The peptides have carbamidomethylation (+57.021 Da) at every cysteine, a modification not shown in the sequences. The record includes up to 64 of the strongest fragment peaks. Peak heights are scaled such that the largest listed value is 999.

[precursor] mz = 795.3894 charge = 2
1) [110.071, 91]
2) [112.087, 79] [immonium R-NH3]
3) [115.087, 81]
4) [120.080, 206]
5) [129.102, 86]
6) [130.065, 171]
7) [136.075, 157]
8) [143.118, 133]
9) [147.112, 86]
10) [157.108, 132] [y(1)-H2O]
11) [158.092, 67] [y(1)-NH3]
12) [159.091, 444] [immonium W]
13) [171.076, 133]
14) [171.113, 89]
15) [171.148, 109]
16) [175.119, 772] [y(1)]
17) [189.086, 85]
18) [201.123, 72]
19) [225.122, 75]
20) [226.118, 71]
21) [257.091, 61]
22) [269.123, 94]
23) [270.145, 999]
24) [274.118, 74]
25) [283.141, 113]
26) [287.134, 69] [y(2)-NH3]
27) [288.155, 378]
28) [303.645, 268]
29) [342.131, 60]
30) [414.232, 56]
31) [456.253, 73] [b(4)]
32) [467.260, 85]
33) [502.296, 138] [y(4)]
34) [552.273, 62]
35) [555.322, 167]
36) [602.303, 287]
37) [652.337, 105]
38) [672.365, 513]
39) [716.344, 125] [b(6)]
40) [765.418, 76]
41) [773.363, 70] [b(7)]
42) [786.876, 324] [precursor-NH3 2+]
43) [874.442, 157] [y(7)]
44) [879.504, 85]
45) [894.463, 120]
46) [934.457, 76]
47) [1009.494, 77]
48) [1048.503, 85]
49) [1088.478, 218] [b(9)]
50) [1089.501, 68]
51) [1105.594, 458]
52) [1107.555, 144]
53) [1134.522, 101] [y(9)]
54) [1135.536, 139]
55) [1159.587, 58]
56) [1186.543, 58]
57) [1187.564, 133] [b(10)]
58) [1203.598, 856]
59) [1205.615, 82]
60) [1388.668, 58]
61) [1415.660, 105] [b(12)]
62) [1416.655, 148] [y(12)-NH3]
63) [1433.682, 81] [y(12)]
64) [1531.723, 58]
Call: RGLEMEGWEVVER
Reliability: 0.99
Next best: n/a
Bond coverage: 7 of 12 | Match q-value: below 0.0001 | From protein: DnaJ homolog subfamily C member 11 (DNAJC11, Q9NVH1) | Location: 84-96 | Species: Homo sapiens | Neutral mass: 1588.764 Da | Stretches of unproven order: G2-E4, M5-E6, W8-E9, V11-E12

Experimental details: The study's record names Caenorhabditis elegans and Homo sapiens. The sample was digested using trypsin. Spectra were acquired by HCD fragmentation; the instrument was Q Exactive HF.